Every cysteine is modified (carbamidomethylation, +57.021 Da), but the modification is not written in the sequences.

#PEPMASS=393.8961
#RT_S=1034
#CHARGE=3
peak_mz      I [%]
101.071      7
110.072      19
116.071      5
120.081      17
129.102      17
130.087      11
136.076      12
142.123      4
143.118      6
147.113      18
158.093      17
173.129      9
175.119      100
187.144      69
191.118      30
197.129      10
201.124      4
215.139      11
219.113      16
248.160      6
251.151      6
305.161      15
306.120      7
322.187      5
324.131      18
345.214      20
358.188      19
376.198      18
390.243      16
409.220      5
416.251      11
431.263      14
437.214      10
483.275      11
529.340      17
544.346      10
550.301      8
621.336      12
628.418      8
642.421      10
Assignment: TIGEHLLAPTK
Chance of being right: 99%
Competing matches: none close
Modifications: none
Formula: C53H90N14O16
Calculated mass: 1178.6659 Da
Error: +0.5 ppm
Share of listed intensity explained: 45%
Protein: Phosphoribosylformylglycinamidine cyclo-ligase (purM, Q9KPY6)
Taxon: Vibrio cholerae
Neutral mass: 1178.666 Da
Residues the ladder does not order: T1-I2, G3-E4
Peak labels:
110.072 → H immonium
116.071 → y2-NH3++
129.102 → y1-H2O+
130.087 → y1-NH3+
147.113 → y1+
187.144 → a2+
197.129 → b2-H2O+
215.139 → b2+
248.160 → y2+
306.120 → int GEH-H2O
324.131 → int GEH
345.214 → y3+
390.243 → y7++
416.251 → y4+
437.214 → int IGEH
483.275 → y9++
529.340 → y5+
642.421 → y6+

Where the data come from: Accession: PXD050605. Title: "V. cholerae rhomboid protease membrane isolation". The sample was taken from Vibrio cholerae O1 biovar El Tor str. N16961. The sample: strain: N16961; material: membrane fraction; fraction: gel band 10. Protease for the digest: trypsin. Spectrometer: Orbitrap Fusion Lumos.